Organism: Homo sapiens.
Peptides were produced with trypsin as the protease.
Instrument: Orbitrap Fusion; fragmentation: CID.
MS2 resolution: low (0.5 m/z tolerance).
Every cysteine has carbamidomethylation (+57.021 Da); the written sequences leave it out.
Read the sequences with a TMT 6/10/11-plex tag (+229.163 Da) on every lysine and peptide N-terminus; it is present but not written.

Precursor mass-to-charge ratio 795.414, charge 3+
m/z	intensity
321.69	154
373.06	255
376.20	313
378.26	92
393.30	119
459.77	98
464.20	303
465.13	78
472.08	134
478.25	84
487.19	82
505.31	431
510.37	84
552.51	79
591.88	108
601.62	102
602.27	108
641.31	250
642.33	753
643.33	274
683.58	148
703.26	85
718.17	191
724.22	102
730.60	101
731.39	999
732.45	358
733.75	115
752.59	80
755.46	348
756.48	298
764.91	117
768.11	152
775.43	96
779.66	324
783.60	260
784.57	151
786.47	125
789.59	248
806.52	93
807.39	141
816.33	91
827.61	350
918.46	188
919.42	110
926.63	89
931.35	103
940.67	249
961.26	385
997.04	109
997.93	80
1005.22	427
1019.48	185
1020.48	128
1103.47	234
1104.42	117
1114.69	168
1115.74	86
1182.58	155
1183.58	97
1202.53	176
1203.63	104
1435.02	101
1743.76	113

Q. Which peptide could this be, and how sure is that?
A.
- YAPGLPCDVYTYLHEK, 0.99

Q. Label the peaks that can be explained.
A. y_3++ 321.69, y_1 376.20, y_4++ 378.26, b_1 393.30, y_5++ 459.77, b_2 464.20, b_2 M+1 465.13, y_2-H2O 487.19, y_2 505.31, y_6++ 510.37, b_8++ 552.51, y_7++ 591.88, b_9++ 602.27, y_8++ 641.31, y_3 642.33, y_3 M+1 643.33, b_10++ 683.58, b_5 731.39, b_5 M+1 732.45, b_11++ 733.75, y_4 755.46, precursor-H2O+++ 789.59, b_12-H2O++ 806.52, y_11++ 827.61, y_5 918.46, y_5 M+1 919.42, b_14-H2O++ 931.35, b_14++ 940.67, y_14++ 961.26, b_15++ 1005.22, y_6 1019.48, y_6 M+1 1020.48, b_8 1103.47, b_8 M+1 1104.42, y_7 1182.58, y_7 M+1 1183.58, b_9 1202.53, b_9 M+1 1203.63

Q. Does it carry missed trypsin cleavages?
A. No missed sites.

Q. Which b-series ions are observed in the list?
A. b1, b2, b5, b8, b9, b10, b11, b14 and b15.

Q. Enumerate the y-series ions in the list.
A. y1, y2, y3, y4, y5, y6, y7, y8, y11 and y14.